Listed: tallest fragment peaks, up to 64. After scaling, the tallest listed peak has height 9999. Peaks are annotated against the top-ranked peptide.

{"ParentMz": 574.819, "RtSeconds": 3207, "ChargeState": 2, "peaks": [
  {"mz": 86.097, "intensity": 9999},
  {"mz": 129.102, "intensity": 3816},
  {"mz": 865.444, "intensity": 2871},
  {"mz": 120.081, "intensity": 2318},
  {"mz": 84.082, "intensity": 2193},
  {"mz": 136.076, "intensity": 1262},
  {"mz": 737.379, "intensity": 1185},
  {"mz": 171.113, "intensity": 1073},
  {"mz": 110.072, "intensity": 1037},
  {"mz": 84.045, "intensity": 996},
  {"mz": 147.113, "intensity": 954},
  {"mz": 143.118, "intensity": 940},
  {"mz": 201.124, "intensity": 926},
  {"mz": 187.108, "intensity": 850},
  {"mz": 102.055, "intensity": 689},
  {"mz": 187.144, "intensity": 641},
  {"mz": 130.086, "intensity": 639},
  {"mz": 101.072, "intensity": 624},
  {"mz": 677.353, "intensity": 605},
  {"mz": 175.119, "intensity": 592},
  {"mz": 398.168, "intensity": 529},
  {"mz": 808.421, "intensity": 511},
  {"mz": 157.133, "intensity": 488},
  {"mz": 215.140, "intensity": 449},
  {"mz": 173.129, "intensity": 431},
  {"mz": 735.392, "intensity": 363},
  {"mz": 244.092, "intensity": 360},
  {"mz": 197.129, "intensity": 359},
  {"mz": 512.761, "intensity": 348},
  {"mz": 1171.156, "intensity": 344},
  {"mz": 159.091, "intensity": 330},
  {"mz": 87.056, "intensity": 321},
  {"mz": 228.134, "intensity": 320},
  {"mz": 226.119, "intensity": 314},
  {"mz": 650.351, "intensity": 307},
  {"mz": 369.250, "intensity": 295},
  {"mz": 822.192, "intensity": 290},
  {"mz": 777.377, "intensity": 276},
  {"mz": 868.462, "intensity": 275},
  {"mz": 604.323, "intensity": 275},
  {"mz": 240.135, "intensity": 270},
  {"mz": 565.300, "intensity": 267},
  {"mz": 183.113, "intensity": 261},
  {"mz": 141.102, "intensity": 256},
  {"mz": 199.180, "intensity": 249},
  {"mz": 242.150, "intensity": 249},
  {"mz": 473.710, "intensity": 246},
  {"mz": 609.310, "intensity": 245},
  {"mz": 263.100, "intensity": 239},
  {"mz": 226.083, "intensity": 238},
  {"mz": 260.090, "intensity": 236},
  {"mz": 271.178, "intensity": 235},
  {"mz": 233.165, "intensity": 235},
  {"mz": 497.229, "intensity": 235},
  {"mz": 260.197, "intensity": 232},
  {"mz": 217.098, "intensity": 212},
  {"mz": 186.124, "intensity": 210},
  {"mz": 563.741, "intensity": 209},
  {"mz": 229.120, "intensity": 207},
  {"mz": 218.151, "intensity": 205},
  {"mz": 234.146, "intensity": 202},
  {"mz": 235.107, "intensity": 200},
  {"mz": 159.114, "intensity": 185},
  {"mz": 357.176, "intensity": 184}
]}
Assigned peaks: 84.082 (imm(K-17)) | 86.097 (imm(L/I)) | 120.081 (imm(F)) | 129.102 (y1-18) | 130.086 (y1-17) | 143.118 (a2) | 147.113 (y1) | 171.113 (b2) | 217.098 (int(SF-18)) | 228.134 (int(GLG)) | 235.107 (int(SF)) | 242.150 (int(LGA)) | 244.092 (int(D[Carbamidomethyl]A)) | 260.197 (y2) | 357.176 (int(D[Carbamidomethyl]AL)) | 650.351 (y5) | 737.379 (y6) | 808.421 (y7) | 865.444 (y8)
Rank 1: LGLGASFD[Carbamidomethyl]ALK (medium)
Measured neutral mass: 1147.623 Da

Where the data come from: Organism: Candida albicans. Sample conditions: strain: T0; genotype: wild type; material: cells; medium: YPD; time: exponential phase (OD 1.0-1.5). The proteins had been digested by trypsin. Data acquired on Q Exactive.